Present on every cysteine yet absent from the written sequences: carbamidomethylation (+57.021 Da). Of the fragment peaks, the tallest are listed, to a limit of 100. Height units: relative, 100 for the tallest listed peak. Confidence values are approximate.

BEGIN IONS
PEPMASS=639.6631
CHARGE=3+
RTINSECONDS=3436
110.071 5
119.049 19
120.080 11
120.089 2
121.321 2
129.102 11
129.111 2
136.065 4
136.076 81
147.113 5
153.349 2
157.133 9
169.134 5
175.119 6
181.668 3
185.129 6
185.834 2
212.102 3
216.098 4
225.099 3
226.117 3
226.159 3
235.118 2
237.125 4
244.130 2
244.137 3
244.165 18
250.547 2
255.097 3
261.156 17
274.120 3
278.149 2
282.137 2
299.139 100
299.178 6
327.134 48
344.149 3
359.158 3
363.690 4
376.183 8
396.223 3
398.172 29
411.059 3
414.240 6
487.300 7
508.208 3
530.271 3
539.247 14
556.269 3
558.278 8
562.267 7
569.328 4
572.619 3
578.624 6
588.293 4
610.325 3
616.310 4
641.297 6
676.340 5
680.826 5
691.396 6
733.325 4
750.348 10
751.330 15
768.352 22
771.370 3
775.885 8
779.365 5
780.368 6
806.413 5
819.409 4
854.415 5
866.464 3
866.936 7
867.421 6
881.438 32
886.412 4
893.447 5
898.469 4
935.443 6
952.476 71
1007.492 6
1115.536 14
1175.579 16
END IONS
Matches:
1. LAPVSHHPANSDGFGALAR, fairly confident
Mods: none
Formula: C84H129N27O25
Calculated monoisotopic mass: 1915.9653 Da
Bond coverage: 8 of 18
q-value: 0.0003
Protein: Uncharacterized NTE family protein Rv2565 (Rv2565, P9WIY7)
Order not shown by the fragments: L1-A2, P3-H7, P8-A9, G13-F14, G15-A18
Matched peaks: imm. H (110.071); imm. F (120.080); a2 (157.133); y1 (175.119); b2 (185.129); y5 (487.300); y12++ (588.293); y7 (691.396); y8 (806.413); y17++ (866.936); y9 (893.447); y10 (1007.492); y12 (1175.579)

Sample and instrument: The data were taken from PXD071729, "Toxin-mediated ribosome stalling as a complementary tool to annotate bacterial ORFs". Source organism: Mycobacterium tuberculosis H37Rv. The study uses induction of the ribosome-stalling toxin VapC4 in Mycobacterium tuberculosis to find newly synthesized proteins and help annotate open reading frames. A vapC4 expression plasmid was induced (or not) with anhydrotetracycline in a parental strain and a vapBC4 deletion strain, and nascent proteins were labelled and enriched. enzyme=trypsin. Instrument: Orbitrap Eclipse.